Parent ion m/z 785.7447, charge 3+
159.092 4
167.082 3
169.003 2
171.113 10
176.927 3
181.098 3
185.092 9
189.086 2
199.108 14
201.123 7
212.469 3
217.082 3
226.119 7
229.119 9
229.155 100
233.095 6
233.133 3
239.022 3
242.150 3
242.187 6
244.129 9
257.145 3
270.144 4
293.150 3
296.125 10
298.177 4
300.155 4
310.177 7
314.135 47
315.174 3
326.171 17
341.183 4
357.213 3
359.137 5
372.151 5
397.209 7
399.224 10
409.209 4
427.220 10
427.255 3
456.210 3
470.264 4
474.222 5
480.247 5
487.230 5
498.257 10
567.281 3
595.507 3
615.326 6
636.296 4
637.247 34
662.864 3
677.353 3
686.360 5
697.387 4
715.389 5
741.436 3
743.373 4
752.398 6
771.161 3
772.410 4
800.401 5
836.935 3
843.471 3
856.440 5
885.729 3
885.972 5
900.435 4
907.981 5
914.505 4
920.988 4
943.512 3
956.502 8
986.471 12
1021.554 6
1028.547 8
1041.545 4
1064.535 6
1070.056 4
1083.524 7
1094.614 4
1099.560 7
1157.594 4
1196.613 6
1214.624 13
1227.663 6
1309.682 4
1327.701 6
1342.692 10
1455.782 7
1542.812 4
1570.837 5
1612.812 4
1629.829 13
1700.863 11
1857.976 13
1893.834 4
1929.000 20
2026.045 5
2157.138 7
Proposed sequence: TPDLASSIDKLGENAKKN[Deamidated]GWPL [95%]
Modified residues: deamidation on N18; Elemental formula: C104H167N27O35; Calculated monoisotopic mass: 2354.2118 Da; Error: +0.2 ppm; From protein: Probable aconitate hydratase, mitochondrial (aco-2, P34455); Protein's organism: Caenorhabditis elegans; Residues the ladder does not order: T1-P2, S7-I8, K17-W20, P21-L22
Fragment ions: 159.092 (W immonium), 171.113 (a2), 181.098 (b2-H2O), 199.108 (b2), 201.123 (internal SI), 229.119 (internal DL), 229.155 (y2), 242.187 (internal KL), 244.129 (internal DK), 296.125 (b3-H2O), 300.155 (internal DLA), 314.135 (b3), 326.171 (internal PDL), 357.213 (internal IDK), 359.137 (internal N[Deamidated]GW), 372.151 (internal GENA), 397.209 (internal PDLA), 399.224 (a4), 409.209 (b4-H2O), 427.220 (b4), 470.264 (a5), 480.247 (b5-H2O), 487.230 (internal KN[Deamidated]GW), 498.257 (b5), 567.281 (b6-H2O), 715.389 (y6), 843.471 (y7), 885.972 (y16(2+)), 900.435 (b9), 914.505 (y8), 920.988 (y17-NH3(2+)), 956.502 (y18-NH3(2+)), 1021.554 (y19(2+)), 1028.547 (y9), 1070.056 (y20-H2O(2+)), 1157.594 (y10), 1196.613 (y11-H2O), 1214.624 (y11), 1309.682 (b13-H2O), 1327.701 (y12), 1455.782 (y13), 1570.837 (y14), 1857.976 (y17), 1929.000 (y18), 2157.138 (y20)

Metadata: Sampled organism(s): Caenorhabditis elegans. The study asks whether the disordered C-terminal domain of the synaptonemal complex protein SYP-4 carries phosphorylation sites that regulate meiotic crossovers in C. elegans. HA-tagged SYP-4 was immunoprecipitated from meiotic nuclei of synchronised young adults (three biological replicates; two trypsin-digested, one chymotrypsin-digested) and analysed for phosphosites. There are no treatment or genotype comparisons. Sample conditions: strain: syp-4::ha(ie29); gfp::cosa-1(meIs8); genotype: HA-tagged SYP-4, GFP-tagged COSA-1; material: meiotic nuclei from germline; time: young adult (48 hours after L1); medium: peptone-enriched nematode growth medium with E. coli OP50; treatment: bait: anti-HA antibody (SYP-4::HA); extract: anti-HA immunoprecipitation, in-gel digestion. The enzyme used for digestion was chymotrypsin.